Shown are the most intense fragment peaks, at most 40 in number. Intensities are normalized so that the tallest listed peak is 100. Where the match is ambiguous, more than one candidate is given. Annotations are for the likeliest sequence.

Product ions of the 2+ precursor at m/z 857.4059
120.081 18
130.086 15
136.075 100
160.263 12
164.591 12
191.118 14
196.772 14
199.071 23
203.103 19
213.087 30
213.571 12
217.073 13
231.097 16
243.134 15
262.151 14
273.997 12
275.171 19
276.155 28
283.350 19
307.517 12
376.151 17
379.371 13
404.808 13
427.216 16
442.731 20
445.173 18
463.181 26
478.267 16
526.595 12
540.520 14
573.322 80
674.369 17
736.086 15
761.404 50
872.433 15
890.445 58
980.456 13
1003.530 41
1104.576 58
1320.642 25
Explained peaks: y_2 +EK at 276.16; y_5 +PSL at 573.32; y_6 +T at 674.37; y_7 +S at 761.40; y_8 +E at 890.45; y_9 +L at 1003.53; y_10 +T at 1104.58; y_12 +SE at 1320.64; b_2 +ET at 231.10; y_1-NH3 at 130.09; y_8-H2O at 872.43; b_2-H2O at 213.09; b_3-H2O at 376.15; b_4-H2O at 463.18; a_2 at 203.10; internal LE at 243.13; internal PSLE at 427.22; imm(Y) at 136.08
Proposed sequence: ETYSETLESTPSLEK - 0.99
PTMs: none | Molecular formula: C73H116N16O31 | Calculated mass: 1712.7992 Da | Bond coverage: 9 of 14 | Neutral mass: 1712.797 Da | Residues the ladder does not order: E1-T2, S4-E5, P11-L13, E14-K15

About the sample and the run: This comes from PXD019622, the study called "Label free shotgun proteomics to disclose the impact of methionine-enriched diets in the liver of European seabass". The sample was sourced from Dicentrarchus labrax. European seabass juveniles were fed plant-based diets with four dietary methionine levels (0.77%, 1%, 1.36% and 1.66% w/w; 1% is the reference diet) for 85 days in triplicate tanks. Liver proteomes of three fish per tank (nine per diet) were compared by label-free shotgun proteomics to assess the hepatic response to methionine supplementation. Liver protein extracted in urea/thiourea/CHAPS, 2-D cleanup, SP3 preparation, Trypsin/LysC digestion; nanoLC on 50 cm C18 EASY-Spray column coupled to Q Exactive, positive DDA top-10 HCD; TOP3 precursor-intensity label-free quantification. Sample details: material: liver; time: 85 days of feeding. The digestion used trypsin. These spectra were measured on Q Exactive.